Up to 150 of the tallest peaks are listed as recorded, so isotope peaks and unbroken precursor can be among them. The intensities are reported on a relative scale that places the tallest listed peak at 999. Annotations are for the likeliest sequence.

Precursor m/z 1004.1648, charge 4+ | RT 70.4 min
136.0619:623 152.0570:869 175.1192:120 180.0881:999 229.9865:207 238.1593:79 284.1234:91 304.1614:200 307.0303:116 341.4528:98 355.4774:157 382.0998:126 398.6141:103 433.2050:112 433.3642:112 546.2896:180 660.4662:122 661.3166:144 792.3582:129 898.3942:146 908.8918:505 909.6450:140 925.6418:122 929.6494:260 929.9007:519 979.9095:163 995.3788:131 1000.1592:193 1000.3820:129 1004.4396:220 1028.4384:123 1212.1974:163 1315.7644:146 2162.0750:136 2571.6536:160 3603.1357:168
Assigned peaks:
175.1192 y1
304.1614 y2
433.2050 y3
546.2896 y4
661.3166 y5
792.3582 y6
908.8918 y32^4
382.0998 b3
284.1234 b3-H3PO4
Match: AET(+79.97)PSANHSESDSLSQHNDFLSDKDNNSNMDIEER
Posterior probability: 45%
Alternative assignments: none of these (55%)
Precursor neutral mass: 4012.630 Da

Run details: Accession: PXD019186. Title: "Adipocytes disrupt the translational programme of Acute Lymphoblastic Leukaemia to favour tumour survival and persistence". Sample organism: Homo sapiens. The study asks how bone marrow adipocytes change the signalling of acute lymphoblastic leukaemia cells. Nalm-6 cells were co-cultured with 3T3-L1 adipocytes or pre-adipocytes for 24 or 72 h, then profiled by label-free phosphoproteomics. There were two biological replicates per condition, each injected twice. Recorded for this sample: strain: Nalm-6; material: leukaemia cells isolated from co-culture; health: acute lymphoblastic leukaemia; medium: RPMI 1640 with 10% FBS; extract: phosphopeptides (TiO2 enrichment). enzyme=trypsin. Mass spectrometer: Q Exactive.